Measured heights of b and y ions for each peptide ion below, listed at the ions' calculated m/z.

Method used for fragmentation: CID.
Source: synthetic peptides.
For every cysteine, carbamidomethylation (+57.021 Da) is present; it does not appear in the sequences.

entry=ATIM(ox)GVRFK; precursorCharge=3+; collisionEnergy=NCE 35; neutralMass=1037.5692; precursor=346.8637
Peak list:
606.372 1.0 <y5>, 490.233 23.0 <b5>, 484.273 32.0 <y8(2+)>, 446.739 2.0 <b8(2+)>
433.749 100.0 <y7(2+)>, 433.212 2.0 <b4>, 377.207 12.0 <y6(2+)>, 303.690 3.0 <y5(2+)>
173.092 12.0 <b2>

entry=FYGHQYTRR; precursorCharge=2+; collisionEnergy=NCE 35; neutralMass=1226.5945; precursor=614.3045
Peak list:
1080.533 6.0 <y8>, 1053.490 100.0 <b8>, 917.470 8.4 <y7>, 897.389 9.6 <b7>
860.449 2.4 <y6>, 796.341 15.7 <b6>, 723.390 19.3 <y5>, 633.278 31.3 <b5>
595.331 37.4 <y4>, 540.770 43.4 <y8(2+)>, 527.249 19.3 <b8(2+)>, 505.219 31.3 <b4>
459.239 60.3 <y7(2+)>, 449.198 3.6 <b7(2+)>, 432.268 10.8 <y3>, 430.728 31.3 <y6(2+)>
398.674 2.4 <b6(2+)>, 368.160 4.8 <b3>, 362.198 3.6 <y5(2+)>, 331.220 4.8 <y2>
311.139 9.6 <b2>, 253.113 1.2 <b4(2+)>, 175.119 15.7 <y1>

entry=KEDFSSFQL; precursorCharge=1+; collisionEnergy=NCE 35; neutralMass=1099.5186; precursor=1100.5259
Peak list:
972.431 3.0 <y8>, 969.431 100.0 <b8>, 843.388 5.0 <y7>, 841.373 82.0 <b7>
728.361 16.0 <y6>, 694.304 30.0 <b6>, 607.272 14.0 <b5>, 581.293 3.0 <y5>
520.240 11.0 <b4>, 494.261 3.0 <y4>, 407.229 5.0 <y3>, 373.172 6.0 <b3>

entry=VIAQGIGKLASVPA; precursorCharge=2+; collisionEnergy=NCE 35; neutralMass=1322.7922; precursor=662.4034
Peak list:
1137.699 100.0 <b12>, 1038.631 7.0 <b11>, 951.599 10.0 <b10>, 912.551 2.0 <y10>
880.561 2.0 <b9>, 855.530 2.0 <y9>, 767.477 2.0 <b8>, 742.446 6.0 <y8>
685.424 1.0 <y7>, 639.382 4.0 <b7>, 617.880 5.0 <b13(2+)>, 612.869 5.0 <y13(2+)>
582.361 10.0 <b6>, 569.353 12.0 <b12(2+)>, 557.329 4.0 <y6>, 556.327 6.0 <y12(2+)>
520.809 2.0 <y11(2+)>, 519.819 5.0 <b11(2+)>, 469.277 2.0 <b5>, 456.779 1.0 <y10(2+)>
412.255 1.0 <b4>, 373.208 2.0 <y4>, 286.176 2.0 <y3>, 187.108 5.0 <y2>

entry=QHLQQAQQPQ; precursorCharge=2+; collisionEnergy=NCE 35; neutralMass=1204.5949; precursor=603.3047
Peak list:
1059.533 5.0 <b9>, 962.480 100.0 <b8>, 834.422 25.0 <b7>, 827.401 3.0 <y7>
706.363 7.0 <b6>, 699.342 5.0 <y6>, 635.326 10.0 <b5>, 571.283 34.0 <y5>
539.275 5.0 <y9(2+)>, 530.270 23.0 <b9(2+)>, 507.267 7.0 <b4>, 500.246 5.0 <y4>
481.744 13.0 <b8(2+)>, 417.714 3.0 <b7(2+)>, 379.209 2.0 <b3>, 372.188 12.0 <y3>
353.685 9.0 <b6(2+)>, 266.125 1.0 <b2>, 244.129 53.0 <y2>

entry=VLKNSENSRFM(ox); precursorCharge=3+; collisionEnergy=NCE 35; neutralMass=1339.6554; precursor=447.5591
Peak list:
671.372 8.0 <b6>, 670.298 16.0 <y5>, 621.301 38.0 <y10(2+)>, 588.312 4.0 <b10(2+)>
564.759 100.0 <y9(2+)>, 556.255 18.0 <y4>, 542.330 1.0 <b5>, 514.778 7.0 <b9(2+)>
469.223 2.0 <y3>, 393.211 4.0 <b7(2+)>, 335.652 14.0 <y5(2+)>, 313.122 5.0 <y2>
213.160 9.0 <b2>, 166.053 2.0 <y1>

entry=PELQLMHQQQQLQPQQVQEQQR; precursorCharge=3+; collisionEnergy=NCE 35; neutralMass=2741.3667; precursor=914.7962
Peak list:
1602.806 20.0 <b13>, 1474.747 7.0 <b12>, 1381.718 2.0 <y11>, 1361.663 5.0 <b11>
1284.635 9.0 <b21(2+)>, 1268.634 11.0 <y10>, 1258.643 4.0 <y20(2+)>, 1233.604 7.0 <b10>
1220.605 6.0 <b20(2+)>, 1156.576 10.0 <b19(2+)>, 1140.576 100.0 <y9>, 1105.546 3.0 <b9>
1092.055 9.0 <b18(2+)>, 1081.530 2.0 <y17(2+)>, 1043.523 3.0 <y8>, 1028.026 15.0 <b17(2+)>
1016.009 4.0 <y16(2+)>, 978.491 8.0 <b16(2+)>, 977.487 3.0 <b8>, 947.480 1.0 <y15(2+)>
850.433 3.0 <b14(2+)>, 849.429 4.0 <b7>, 819.421 3.0 <y13(2+)>, 801.906 100.0 <b13(2+)>
787.406 12.0 <y6>, 755.392 3.0 <y12(2+)>, 737.877 26.0 <b12(2+)>, 712.370 4.0 <b6>
691.363 2.0 <y11(2+)>, 688.337 20.0 <y5>, 681.335 23.0 <b11(2+)>, 634.821 4.0 <y10(2+)>
617.306 5.0 <b10(2+)>, 581.329 3.0 <b5>, 570.791 48.0 <y9(2+)>, 560.279 8.0 <y4>
553.277 2.0 <b9(2+)>, 468.245 2.0 <b4>, 431.236 5.0 <y3>, 340.187 2.0 <b3>